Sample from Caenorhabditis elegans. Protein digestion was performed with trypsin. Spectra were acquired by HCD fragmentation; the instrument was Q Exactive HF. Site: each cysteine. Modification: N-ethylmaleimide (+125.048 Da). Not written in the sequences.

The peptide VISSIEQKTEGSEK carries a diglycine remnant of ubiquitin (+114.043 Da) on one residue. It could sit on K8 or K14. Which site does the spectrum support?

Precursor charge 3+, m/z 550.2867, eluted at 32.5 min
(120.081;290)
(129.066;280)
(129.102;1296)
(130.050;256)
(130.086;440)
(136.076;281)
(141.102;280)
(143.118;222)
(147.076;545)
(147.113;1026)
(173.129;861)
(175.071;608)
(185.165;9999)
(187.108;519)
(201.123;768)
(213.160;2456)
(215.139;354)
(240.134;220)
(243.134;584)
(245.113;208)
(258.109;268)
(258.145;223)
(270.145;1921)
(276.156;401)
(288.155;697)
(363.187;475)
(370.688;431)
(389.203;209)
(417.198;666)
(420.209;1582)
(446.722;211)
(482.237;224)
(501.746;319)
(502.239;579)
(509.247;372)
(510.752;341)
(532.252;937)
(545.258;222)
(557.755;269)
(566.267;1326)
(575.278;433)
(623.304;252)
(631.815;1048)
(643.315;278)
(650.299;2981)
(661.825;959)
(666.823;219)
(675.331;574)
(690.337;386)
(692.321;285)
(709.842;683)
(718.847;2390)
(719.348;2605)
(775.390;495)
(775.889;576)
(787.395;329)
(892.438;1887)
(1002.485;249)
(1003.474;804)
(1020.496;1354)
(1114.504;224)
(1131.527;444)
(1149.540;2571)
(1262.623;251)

It is K8, and not K14, that fits y1 at 147.113, y4 at 420.209 and y6 at 650.299. Position of the modification: K8. Written out: VISSIEQK[+114.0429]TEGSEK.

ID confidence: 99%
Assigned peaks: 185.165: a2, 650.299: y6, 719.348: y12++ isotope, 1149.540: y9, 213.160: b2, 718.847: y12++, 270.145: int(ISS-H2O), 892.438: y7, 420.209: y4, 1020.496: y8, 566.267: y9-H2O++, 129.102: y1-H2O, 631.815: y10++, 147.113: y1, 173.129: int(IS-CO), 1003.474: y8-NH3, 201.123: int(IS), 288.155: int(ISS), 709.842: y12-H2O++, 417.198: int(SSIE), 175.071: int(SS), 243.134: int(IE), 502.239: y8-NH3++, 775.889: y13++ isotope, 675.331: y11++, 147.076: int(SS-CO), 775.390: y13++, 363.187: y3, 1131.527: y9-H2O, 130.086: y1-NH3, 575.278: y9++, 276.156: y2, 215.139: int(IE-CO), 510.752: y8++, 501.746: y8-H2O++, 258.109: int(EQ), 623.304: y10-NH3++, 1262.623: y10, 1002.485: y8-H2O, 258.145: y2-H2O, 666.823: y11-NH3++, 446.722: y7++